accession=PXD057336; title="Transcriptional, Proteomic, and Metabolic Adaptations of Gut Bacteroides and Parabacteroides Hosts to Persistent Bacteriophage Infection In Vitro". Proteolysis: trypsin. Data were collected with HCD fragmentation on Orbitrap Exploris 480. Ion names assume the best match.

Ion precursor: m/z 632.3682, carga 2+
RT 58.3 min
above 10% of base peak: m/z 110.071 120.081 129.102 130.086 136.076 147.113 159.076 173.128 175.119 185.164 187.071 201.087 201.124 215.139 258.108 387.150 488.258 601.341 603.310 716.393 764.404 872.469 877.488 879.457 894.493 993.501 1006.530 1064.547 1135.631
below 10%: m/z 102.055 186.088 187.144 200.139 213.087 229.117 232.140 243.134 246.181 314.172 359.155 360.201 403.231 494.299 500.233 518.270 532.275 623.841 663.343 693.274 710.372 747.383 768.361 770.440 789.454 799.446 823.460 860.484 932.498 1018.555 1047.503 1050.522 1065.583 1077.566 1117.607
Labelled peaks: 120.081 -> immonium F, 129.102 -> y1-H2O, 130.086 -> y1-NH3, 147.113 -> y1, 200.139 -> b2, 246.181 -> y2, 494.299 -> y4, 710.372 -> y6, 770.440 -> b8, 823.460 -> y7, 894.493 -> y8, 1018.555 -> b10, 1135.631 -> y11
Top candidate: KAGIALTDTFVK (fairly high)
Modifications: none; Error: -1.3 ppm; Share of listed intensity explained: 18%